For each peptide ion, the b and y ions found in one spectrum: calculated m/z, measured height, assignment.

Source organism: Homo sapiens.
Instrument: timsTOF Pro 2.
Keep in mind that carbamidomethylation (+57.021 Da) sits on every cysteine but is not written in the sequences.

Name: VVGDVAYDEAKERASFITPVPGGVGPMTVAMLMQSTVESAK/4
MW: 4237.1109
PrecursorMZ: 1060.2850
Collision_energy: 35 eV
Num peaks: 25
218.150 628 y2+
305.182 48 y3+
434.225 591 y4+
470.261 322 b5+
533.293 628 y5+
612.802 774 y11++
634.341 580 y6+
721.373 660 y7+
849.431 559 y8+
862.425 285 y16++
925.968 585 b17++
976.492 585 b18++
980.472 236 y9+
1046.018 569 y21++
1074.552 714 b20++
1093.556 398 y10+
1095.552 999 y22++
1147.563 333 b11+
1180.100 473 b23++
1194.602 328 y24++
1224.596 553 y11+
1229.634 177 b24++
1258.145 279 b25++
1295.633 424 y12+
1432.707 48 b13+

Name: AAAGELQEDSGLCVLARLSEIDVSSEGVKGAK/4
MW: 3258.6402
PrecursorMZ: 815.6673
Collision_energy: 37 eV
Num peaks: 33
271.140 633 b4+
275.171 672 y3+
388.219 350 y8++
400.183 982 b5+
403.266 539 y4+
481.269 721 y10++
513.267 755 b6+
538.783 605 y11++
559.356 439 y6+
595.325 483 y12++
641.325 472 b7+
688.399 366 y7+
770.368 710 b8+
775.431 621 y8+
862.463 494 y9+
930.015 477 y18++
961.531 450 y10+
979.549 461 y19++
1029.448 261 b11+
1036.010 427 b20++
1059.565 672 y20++
1076.558 355 y11+
1142.532 294 b12+
1144.618 272 y22++
1150.065 577 b22++
1188.134 261 y23++
1189.642 377 y12+
1245.647 999 y24++
1302.563 155 b13+
1310.168 494 y25++
1318.685 422 y13+
1374.198 588 y26++
1401.631 50 b14+

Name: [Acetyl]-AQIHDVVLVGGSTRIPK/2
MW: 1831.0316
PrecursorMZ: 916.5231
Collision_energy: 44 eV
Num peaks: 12
357.250 606 y3+
701.430 642 y6+
706.352 803 b6+
758.452 348 y7+
805.420 919 b7+
815.473 714 y8+
914.542 223 y9+
918.504 999 b8+
1017.573 785 b9+
1027.626 598 y10+
1074.594 678 b10+
1126.694 633 y11+

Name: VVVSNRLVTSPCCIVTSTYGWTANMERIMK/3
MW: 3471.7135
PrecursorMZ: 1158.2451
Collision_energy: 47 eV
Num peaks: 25
278.153 606 y2+
391.237 569 y3+
547.278 175 y9++
640.318 999 y10++
655.389 531 b6+
668.829 319 y11++
768.473 351 b7+
793.413 489 b14++
807.422 351 y6+
842.947 260 b15++
844.400 473 y14++
867.541 457 b8+
893.471 345 b16++
894.924 680 y15++
936.987 372 b17++
968.589 345 b9+
992.502 457 y8+
1055.621 595 b10+
1093.549 489 y9+
1097.553 797 b20++
1152.674 441 b11+
1161.031 202 y19++
1209.557 622 y20++
1336.650 303 y11+
1499.713 266 y12+

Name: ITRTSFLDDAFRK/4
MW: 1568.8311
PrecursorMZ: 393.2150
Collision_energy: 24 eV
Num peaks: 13
261.163 834 y4++
303.214 285 y2+
318.677 725 y5++
376.190 377 y6++
432.732 725 y7++
450.282 965 y3+
521.319 999 y4+
559.320 662 b5+
634.320 440 b11++
636.346 896 y5+
706.388 685 b6+
751.373 868 y6+
864.457 822 y7+

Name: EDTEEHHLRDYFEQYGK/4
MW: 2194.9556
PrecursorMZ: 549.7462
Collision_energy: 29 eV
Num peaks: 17
367.198 659 y3+
386.187 645 y6++
495.256 611 y4+
603.283 659 y9++
624.299 451 y5+
659.825 611 y10++
713.305 700 b11++
728.354 756 y11++
741.269 472 b6+
771.367 500 y6+
786.839 437 b12++
796.884 999 y12++
851.361 798 b13++
861.405 874 y13++
915.390 777 b14++
925.926 756 y14++
976.450 687 y15++

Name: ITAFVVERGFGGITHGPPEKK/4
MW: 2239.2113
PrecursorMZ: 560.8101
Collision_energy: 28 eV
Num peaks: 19
215.139 113 b2+
275.208 500 y2+
396.722 479 y7++
433.245 319 b4+
532.313 391 b5+
560.809 669 y11++
598.356 391 y5+
655.377 783 y6+
662.854 309 y13++
740.905 386 y14++
792.436 443 y7+
793.428 196 b15++
805.426 556 y15++
821.939 288 b16++
854.960 999 y16++
893.484 381 y8+
904.494 551 y17++
978.029 283 y18++
1013.547 463 y19++

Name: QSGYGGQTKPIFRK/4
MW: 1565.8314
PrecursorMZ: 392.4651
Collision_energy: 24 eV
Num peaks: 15
303.214 253 y2+
394.761 242 y6++
445.285 204 y7++
450.282 146 y3+
493.204 162 b5+
509.314 212 y8++
537.825 581 y9++
550.226 125 b6+
563.366 132 y4+
566.335 286 y10++
660.419 999 y5+
676.378 172 y12++
788.514 167 y6+
889.562 123 y7+
1017.620 137 y8+

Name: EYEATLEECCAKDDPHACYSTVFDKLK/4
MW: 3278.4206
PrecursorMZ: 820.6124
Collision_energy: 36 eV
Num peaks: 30
293.113 210 b2+
375.231 123 y6++
388.292 127 y3+
422.156 339 b3+
493.193 200 b4+
503.319 122 y4+
594.241 201 b5+
650.387 198 y5+
666.337 156 y11++
707.325 71 b6+
734.866 148 y12++
749.456 72 y6+
783.393 999 y13++
836.367 101 b7+
840.906 139 y14++
850.503 148 y7+
857.832 144 b14++
937.535 48 y8+
965.410 108 b8+
997.986 127 y17++
1078.001 100 y18++
1090.422 122 b18++
1100.599 82 y9+
1125.440 116 b9+
1158.016 94 y19++
1222.538 152 y20++
1260.629 63 y10+
1287.059 104 y21++
1331.666 70 y11+
1468.725 12 y12+